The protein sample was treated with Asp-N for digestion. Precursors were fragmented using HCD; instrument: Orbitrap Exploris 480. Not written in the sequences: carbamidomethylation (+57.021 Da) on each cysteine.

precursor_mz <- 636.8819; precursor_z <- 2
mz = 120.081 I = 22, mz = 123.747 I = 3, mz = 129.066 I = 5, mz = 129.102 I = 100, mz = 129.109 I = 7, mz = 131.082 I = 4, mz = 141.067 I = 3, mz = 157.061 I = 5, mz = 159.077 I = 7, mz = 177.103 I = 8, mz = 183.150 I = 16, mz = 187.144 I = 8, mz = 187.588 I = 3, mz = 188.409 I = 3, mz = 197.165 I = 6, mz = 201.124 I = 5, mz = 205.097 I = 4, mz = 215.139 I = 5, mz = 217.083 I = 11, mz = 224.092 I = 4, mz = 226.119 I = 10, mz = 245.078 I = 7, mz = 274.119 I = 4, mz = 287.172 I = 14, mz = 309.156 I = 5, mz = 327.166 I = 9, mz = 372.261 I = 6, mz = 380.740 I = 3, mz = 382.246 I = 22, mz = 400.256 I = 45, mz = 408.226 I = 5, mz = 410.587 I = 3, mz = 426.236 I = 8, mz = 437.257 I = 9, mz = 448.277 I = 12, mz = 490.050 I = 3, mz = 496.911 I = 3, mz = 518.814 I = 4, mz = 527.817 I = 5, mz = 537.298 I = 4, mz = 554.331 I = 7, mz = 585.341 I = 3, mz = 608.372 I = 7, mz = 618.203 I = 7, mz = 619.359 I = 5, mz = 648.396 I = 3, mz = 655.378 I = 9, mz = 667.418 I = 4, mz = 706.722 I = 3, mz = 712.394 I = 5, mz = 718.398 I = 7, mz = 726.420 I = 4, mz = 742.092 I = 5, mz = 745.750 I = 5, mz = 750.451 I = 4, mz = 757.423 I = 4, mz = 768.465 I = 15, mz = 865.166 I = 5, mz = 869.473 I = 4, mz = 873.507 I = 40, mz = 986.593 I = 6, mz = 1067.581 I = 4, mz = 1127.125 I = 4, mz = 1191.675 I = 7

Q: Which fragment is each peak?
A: 448.28 = y_4, 648.40 = y_6, 873.51 = y_8, 437.26 = y_8++, 986.59 = y_9, 159.08 = b_2, 287.17 = b_3, 400.26 = b_4, 726.42 = b_7, 527.82 = b_10++, 201.12 = y_2-H2O, 141.07 = b_2-H2O, 382.25 = b_4-H2O, 518.81 = b_10-H2O++, 131.08 = a_2, 372.26 = a_4, 309.16 = internal-PQT-H2O, 327.17 = internal-PQT, 426.24 = internal-PQTV, 554.33 = internal-PQTVK, 655.38 = internal-PQTVKT

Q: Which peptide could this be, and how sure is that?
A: SAKLPQTVKTLS
Confidence: secure

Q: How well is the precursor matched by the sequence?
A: Against the calculated m/z of 636.8797, the error is +3.4 ppm.

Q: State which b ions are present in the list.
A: b2, b3, b4, b7 and b10.

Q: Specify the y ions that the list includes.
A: y4, y6, y8 and y9.